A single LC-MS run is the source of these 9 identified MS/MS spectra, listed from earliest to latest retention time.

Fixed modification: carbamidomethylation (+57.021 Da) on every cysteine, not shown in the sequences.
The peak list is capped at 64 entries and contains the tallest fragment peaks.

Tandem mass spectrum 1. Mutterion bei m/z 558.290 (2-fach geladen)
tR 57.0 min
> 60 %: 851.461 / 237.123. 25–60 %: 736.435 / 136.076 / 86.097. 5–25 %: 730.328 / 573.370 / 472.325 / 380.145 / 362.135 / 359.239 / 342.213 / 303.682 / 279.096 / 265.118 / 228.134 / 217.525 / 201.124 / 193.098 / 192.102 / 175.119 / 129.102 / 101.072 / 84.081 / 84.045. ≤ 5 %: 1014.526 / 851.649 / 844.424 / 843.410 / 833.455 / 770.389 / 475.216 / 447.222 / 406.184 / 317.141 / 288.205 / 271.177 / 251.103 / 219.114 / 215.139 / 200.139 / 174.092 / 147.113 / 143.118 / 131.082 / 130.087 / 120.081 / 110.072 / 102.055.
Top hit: TYDYTIAIR 0.99
Formula: C51H78N12O16
Share of listed intensity explained: 73%
Bond coverage: 8 of 8
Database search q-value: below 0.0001
Protein match: GMP synthase [glutamine-hydrolyzing] (guaA, Q8DU81)
Residues: 457-465
Protein's organism: Streptococcus mutans
Measured neutral mass: 1114.565 Da
What each peak is: y1 175.119, y2 288.205, y3 359.239, y4 472.325, y5 573.370, y6 736.435, y7 851.461, y8 1014.526, b2 265.118, b3 380.145, y2-NH3 271.177, y3-NH3 342.213, y7-H2O 833.455, b3-H2O 362.135, a2 237.123, internal-TI 215.139, internal-YD-CO 251.103, internal-YD 279.096, imm(L/I) 86.097, imm(Y) 136.076

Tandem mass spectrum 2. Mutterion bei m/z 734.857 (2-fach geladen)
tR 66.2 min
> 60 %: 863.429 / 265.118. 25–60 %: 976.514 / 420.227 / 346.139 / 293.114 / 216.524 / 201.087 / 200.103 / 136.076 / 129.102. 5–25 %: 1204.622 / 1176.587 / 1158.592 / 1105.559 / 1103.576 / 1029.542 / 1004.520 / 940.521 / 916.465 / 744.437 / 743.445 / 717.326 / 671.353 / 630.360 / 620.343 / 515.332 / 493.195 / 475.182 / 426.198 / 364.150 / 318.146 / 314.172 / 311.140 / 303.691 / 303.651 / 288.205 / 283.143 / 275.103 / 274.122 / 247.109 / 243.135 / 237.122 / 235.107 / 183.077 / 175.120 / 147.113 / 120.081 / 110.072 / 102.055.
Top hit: EYAEIGADSICIK 0.90
Formula: C63H101N15O23S
Share of listed intensity explained: 59%
Bond coverage: 7 of 12
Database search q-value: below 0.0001
Protein match: Oxaloacetate decarboxylase subunit alpha (IGS65_003125, A0AAX1K426)
Residues: 162-174
Protein's organism: Streptococcus mutans
Measured neutral mass: 1467.699 Da
What each peak is: y1 147.113, y3 420.227, y5 620.343, y8 863.429, y9 976.514, y10 1105.559, y11 1176.587, b2 293.114, b3 364.150, b4 493.195, y1-H2O 129.102, y11-H2O 1158.592, b2-H2O 275.103, b3-H2O 346.139, b4-H2O 475.182, a1 102.055, a2 265.118, internal-AE-H2O 183.077, internal-AE 201.087, internal-YA 235.107, internal-EI 243.135, internal-IC 274.122, internal-AEI 314.172, imm(Y) 136.076
Probably mixed in: AQTYNM(+15.99)LDNILR, 2+, precursor 734.37. Ions: y1 175.120, b2 200.103, y2 288.205, y4 515.332, y5 630.360, y6 743.445, y8 1004.520

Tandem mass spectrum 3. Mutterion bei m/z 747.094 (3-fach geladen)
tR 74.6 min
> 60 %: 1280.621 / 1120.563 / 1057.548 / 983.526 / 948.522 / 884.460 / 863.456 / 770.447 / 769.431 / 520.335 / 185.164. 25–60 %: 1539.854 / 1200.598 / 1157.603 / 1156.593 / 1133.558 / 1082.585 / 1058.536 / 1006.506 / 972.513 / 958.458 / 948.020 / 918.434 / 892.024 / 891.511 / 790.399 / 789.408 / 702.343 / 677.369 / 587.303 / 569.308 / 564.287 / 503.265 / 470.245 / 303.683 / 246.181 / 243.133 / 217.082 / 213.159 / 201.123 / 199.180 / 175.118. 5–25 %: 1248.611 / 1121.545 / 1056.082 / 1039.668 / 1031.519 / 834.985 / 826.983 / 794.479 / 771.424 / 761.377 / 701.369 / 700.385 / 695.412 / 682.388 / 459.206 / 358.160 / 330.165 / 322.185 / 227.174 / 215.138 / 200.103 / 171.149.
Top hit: KTDIEIAQSVDLRPITNVVK 0.90
Formula: C98H171N27O32
Share of listed intensity explained: 20%
Bond coverage: 8 of 19
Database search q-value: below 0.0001
Protein match: Formate--tetrahydrofolate ligase (fhs, Q59925)
Residues: 2-21
Protein's organism: Streptococcus mutans
Measured neutral mass: 2238.260 Da
What each peak is: y2 246.181, y9 1039.668, y9²⁺ 520.335, y14²⁺ 770.447, y15²⁺ 826.983, y16²⁺ 891.511, y19²⁺ 1056.082, b5 587.303, b6 700.385, b7 771.424, b11 1200.598, b17²⁺ 948.020, b6-H2O 682.388, b17²⁺ isotope 948.522

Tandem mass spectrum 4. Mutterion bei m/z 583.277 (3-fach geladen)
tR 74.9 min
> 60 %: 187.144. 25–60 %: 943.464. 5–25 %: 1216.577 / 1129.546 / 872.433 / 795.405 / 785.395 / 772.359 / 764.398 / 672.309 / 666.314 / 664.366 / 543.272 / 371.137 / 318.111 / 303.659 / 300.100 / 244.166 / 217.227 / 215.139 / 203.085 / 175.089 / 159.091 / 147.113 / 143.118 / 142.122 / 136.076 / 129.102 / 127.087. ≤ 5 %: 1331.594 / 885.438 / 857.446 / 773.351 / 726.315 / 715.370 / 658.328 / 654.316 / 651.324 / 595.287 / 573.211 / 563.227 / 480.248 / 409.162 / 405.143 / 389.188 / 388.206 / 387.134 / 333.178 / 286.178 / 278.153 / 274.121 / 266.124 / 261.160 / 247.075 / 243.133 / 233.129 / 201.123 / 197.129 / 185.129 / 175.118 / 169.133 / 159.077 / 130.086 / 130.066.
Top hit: TIAMDSWASLEHQMK 0.99
Formula: C75H118N20O24S2
Share of listed intensity explained: 67%
Bond coverage: 12 of 14
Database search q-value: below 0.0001
Protein match: GTP pyrophosphokinase family protein (IGS65_003565, A0AAX1K446)
Residues: 152-166
Protein's organism: Streptococcus mutans
Measured neutral mass: 1746.809 Da
What each peak is: y1 147.113, y2 278.153, y4 543.272, y5 672.309, y6 785.395, y7 872.433, y8 943.464, y9 1129.546, y10 1216.577, y11 1331.594, y11²⁺ 666.314, b2 215.139, b3 286.178, y1-H2O 129.102, y1-NH3 130.086, y3-NH3 389.188, y5-H2O 654.316, b2-H2O 197.129, a2 187.144, internal-AS 159.077, internal-AM-CO 175.089, internal-IA 185.129, internal-SL 201.123, internal-AM 203.085, internal-LE 243.133, internal-MD 247.075, internal-HQ 266.124, internal-SW 274.121, internal-AMD 318.111, internal-AMDS 405.143, imm(W) 159.091

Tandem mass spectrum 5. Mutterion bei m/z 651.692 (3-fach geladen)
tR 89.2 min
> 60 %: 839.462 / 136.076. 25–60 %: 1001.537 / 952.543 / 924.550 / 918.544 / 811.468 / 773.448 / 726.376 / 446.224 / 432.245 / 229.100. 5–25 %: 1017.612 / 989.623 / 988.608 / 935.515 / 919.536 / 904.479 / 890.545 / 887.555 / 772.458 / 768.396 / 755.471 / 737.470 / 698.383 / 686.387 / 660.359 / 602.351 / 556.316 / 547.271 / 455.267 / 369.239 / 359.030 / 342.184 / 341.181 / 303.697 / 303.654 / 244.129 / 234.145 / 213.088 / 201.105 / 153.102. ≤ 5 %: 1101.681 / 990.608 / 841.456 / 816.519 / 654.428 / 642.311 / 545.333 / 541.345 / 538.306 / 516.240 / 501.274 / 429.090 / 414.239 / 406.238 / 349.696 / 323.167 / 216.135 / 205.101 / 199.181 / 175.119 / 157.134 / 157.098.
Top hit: TEREPIIIPMILTPDKS 0.90
Formula: C87H149N21O27S
Share of listed intensity explained: 53%
Bond coverage: 10 of 16
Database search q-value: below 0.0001
Protein match: Ribonuclease J (rnj, A0AAX1K145)
Residues: 544-560
Protein's organism: Streptococcus mutans
Measured neutral mass: 1952.054 Da
What each peak is: y2 234.145, y4 446.224, y5 547.271, y6 660.359, y7 773.448, y8 904.479, y9 1001.537, y9²⁺ 501.274, b4 516.240, b6 726.376, b7 839.462, b8 952.543, y2-H2O 216.135, b2-H2O 213.088, b8-NH3 935.515, a6 698.383, a7 811.468, a8 924.550, internal-PDK 341.181, internal-IPM 342.184, internal-IIPM 455.267, internal-PMILT 556.316
Probably mixed in: RVVVSLTYVYGIGLPTSK, 3+, precursor 651.38. Ions: y4 432.245, b5 541.345, y5 545.333, y6 602.351, b6 654.428, y8 772.458, b8 918.544, b9 1017.612

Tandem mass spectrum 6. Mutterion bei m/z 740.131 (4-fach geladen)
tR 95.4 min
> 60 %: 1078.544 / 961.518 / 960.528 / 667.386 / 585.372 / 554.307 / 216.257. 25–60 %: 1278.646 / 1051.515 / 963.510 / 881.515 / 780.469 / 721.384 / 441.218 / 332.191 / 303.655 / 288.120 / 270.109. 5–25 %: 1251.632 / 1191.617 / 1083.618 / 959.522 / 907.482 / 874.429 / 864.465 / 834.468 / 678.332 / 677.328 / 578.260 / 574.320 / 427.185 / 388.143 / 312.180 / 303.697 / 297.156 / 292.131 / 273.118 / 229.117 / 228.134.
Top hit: SGQDTIDLIDHLHQTAETTTIIIEHR 0.90
Formula: C126H205N37O45
Share of listed intensity explained: 27%
Bond coverage: 9 of 25
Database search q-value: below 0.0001
Protein match: Putative ABC transporter ATP-binding protein SMU_1934c (sdcBA, Q93D97)
Residues: 179-204
Protein's organism: Streptococcus mutans
Measured neutral mass: 2956.495 Da
What each peak is: y2 312.180, y3 441.218, y4 554.307, y5 667.386, y6 780.469, y7 881.515, y9 1083.618, b3 273.118, b4 388.143

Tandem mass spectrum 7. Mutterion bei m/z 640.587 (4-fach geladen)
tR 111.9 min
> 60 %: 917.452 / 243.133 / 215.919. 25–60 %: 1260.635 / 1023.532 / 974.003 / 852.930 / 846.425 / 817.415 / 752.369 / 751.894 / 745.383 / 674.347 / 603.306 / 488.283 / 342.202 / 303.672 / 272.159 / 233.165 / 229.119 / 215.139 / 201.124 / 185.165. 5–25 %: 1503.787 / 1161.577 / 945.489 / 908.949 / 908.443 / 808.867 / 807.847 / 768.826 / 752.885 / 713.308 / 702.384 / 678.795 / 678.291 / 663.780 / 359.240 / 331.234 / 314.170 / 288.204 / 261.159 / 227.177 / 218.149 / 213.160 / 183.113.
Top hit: TGILEVIEAMGGKVELSDRDDLAK 0.90
Formula: C109H187N29O39S
Share of listed intensity explained: 38%
Bond coverage: 11 of 23
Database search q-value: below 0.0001
Protein match: 3-phosphoshikimate 1-carboxyvinyltransferase (aroA, Q8DUV8)
Residues: 263-286
Protein's organism: Streptococcus mutans
Measured neutral mass: 2558.319 Da
What each peak is: y2 218.149, y3 331.234, y10 1161.577, y11 1260.635, y14²⁺ 751.894, y15²⁺ 817.415, y16²⁺ 852.930, y17²⁺ 917.452, y18²⁺ 974.003, y19²⁺ 1023.532, b3 272.159, y2-NH3 201.124, y17-H2O²⁺ 908.443, y17-NH3²⁺ 908.949, internal-IEA 314.170, internal-LEV 342.202

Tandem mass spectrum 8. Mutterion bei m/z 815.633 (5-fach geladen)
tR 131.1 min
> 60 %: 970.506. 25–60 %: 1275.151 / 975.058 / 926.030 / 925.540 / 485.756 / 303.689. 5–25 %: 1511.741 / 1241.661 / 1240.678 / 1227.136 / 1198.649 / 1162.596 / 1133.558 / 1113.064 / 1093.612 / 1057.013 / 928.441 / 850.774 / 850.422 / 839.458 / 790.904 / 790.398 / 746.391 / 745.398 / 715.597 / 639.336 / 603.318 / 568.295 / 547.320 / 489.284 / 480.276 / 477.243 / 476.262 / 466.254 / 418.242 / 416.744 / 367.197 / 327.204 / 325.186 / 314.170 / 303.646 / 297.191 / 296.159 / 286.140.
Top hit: DVAPIEEVKAAIAAFPGAVLEDDIKHQIYPQAANAVGSR 0.90
Formula: C182H289N49O57
Share of listed intensity explained: 43%
Bond coverage: 10 of 38
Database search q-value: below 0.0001
Protein match: Aspartate-semialdehyde dehydrogenase (asd, P10539)
Residues: 262-300
Protein's organism: Streptococcus mutans
Measured neutral mass: 4073.129 Da
What each peak is: y4 418.242, y5 489.284, y6 603.318, y8 745.398, y10 970.506, y10²⁺ 485.756, y11 1133.558, y20²⁺ 1113.064, y21²⁺ 1162.596, y24²⁺ 1275.151, b3 286.140, y10-NH3²⁺ 477.243, internal-PGAV 325.186, internal-AAIA 327.204, internal-PIEEV 568.295

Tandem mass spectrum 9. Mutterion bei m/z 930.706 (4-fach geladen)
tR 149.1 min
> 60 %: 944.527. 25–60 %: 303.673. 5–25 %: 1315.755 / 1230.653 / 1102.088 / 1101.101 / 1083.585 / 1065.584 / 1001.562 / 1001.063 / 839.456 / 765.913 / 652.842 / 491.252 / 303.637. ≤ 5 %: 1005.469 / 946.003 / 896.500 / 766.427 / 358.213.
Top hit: FAYTYDKNEEEEAELPLFLLTLIQGVSDCRR 0.90
Formula: C166H255N41O54S
Share of listed intensity explained: 73%
Bond coverage: 9 of 30
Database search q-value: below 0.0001
Protein match: Transcription antitermination protein NusB (nusB, Q8DSE9)
Residues: 35-65
Protein's organism: Streptococcus mutans
Measured neutral mass: 3718.795 Da
What each peak is: y3 491.252, y4²⁺ 303.637, y11²⁺ 652.842, y13²⁺ 765.913, y14²⁺ 839.456, y16²⁺ 944.527, y17²⁺ 1001.063, y18²⁺ 1065.584, y19²⁺ 1101.101, internal-PLF 358.213, y17²⁺ isotope 1001.562

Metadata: Organism(s): Streptococcus mutans serotype C. Recorded for this sample: material: cytoplasmic membrane; medium: Terleckyj defined medium; genotype: wild type. Digestion was done with trypsin. Measured on Q Exactive HF.